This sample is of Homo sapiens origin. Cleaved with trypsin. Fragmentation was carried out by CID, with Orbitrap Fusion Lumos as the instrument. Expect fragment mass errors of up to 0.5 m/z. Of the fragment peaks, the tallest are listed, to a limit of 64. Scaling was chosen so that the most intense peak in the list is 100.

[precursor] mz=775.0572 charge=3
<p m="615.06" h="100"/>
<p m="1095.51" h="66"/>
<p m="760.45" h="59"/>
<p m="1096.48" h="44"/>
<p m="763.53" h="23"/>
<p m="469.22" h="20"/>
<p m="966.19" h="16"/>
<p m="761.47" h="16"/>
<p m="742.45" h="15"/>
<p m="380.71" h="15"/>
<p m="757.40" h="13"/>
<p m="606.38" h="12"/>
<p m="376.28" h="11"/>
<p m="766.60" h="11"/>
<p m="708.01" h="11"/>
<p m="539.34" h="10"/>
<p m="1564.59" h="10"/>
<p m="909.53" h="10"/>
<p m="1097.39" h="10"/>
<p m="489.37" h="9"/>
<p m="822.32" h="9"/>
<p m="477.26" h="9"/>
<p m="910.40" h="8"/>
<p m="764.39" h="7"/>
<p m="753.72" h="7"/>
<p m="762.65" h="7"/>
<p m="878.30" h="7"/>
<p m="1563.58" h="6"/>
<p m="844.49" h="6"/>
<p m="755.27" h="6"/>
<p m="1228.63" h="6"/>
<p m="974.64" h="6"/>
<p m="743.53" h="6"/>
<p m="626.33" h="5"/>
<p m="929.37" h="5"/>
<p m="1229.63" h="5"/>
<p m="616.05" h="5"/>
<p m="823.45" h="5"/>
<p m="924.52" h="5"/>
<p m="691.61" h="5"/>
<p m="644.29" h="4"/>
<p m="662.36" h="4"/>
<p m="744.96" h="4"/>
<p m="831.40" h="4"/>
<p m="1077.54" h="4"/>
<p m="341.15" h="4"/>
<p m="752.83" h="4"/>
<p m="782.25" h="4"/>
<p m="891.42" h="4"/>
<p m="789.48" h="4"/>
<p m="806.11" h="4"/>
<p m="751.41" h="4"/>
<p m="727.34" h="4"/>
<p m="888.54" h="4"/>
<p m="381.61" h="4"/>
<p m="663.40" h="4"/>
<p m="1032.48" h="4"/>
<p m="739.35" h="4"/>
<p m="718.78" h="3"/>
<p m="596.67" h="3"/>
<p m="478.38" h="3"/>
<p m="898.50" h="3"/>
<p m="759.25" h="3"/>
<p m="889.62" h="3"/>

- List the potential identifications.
  (tmt)-FC(cam)VGESWPQDQPWTK(tmt)
Confidence: very strong

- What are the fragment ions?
  y1: 376.28
y2: 477.26
y4: 760.45
y4++: 380.71
y5: 888.54
y8: 1228.63
y8++: 615.06
y9++: 708.01
y10++: 751.41
y12++: 844.49
b5: 822.32
b6: 909.53
b7: 1095.51
b11: 1563.58
b6-H2O: 891.42
b7-H2O: 1077.54
b7-H2O++: 539.34
y4-H2O or y10-H2O++: 742.45
y2 M+1: 478.38
y4 M+1: 761.47
b5 M+1: 823.45
b7 M+1: 1096.48
y8 M+1: 1229.63